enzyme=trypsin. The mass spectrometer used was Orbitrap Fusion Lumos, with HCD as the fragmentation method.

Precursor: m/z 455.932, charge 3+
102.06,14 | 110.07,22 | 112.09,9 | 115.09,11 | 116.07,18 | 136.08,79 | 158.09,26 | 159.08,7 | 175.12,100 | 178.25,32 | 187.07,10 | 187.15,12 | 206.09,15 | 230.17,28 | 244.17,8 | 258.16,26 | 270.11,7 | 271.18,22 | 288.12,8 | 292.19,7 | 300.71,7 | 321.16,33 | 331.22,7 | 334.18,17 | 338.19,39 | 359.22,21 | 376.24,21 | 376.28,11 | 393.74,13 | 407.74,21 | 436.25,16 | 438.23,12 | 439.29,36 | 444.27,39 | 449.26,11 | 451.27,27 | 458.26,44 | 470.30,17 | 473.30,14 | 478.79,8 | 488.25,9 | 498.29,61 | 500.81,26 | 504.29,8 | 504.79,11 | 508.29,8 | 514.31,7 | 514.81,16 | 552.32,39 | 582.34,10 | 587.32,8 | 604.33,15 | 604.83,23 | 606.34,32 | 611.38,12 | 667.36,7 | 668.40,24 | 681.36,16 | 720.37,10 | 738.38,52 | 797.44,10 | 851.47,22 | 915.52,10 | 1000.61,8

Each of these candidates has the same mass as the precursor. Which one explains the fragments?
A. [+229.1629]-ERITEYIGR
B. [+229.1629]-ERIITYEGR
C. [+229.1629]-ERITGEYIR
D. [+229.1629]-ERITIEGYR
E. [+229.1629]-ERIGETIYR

E. How many b and y ions match? 7 for A, 6 for B, 10 for C, 8 for D and 14 for E.

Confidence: 0.99
Annotated peaks:
102.06 → imm E
112.09 → imm R-17
136.08 → imm Y
158.09 → y(1)-17
159.08 → int. GE-28
175.12 → y(1)
187.07 → int. GE
230.17 → tag ion
258.16 → b(2)^2+
270.11 → int. GET-18
288.12 → int. GET
321.16 → y(2)-17
331.22 → a(1)
338.19 → y(2)
359.22 → b(1)
407.74 → b(5)^2+
449.26 → b(6)-18^2+
451.27 → y(3)
458.26 → b(6)^2+
498.29 → b(2)-17
504.29 → y(8)^2+
514.81 → b(7)^2+
552.32 → y(4)
611.38 → b(3)-17
668.40 → b(4)-17
681.36 → y(5)
720.37 → y(6)-18
738.38 → y(6)
797.44 → b(5)-17
851.47 → y(7)
915.52 → b(6)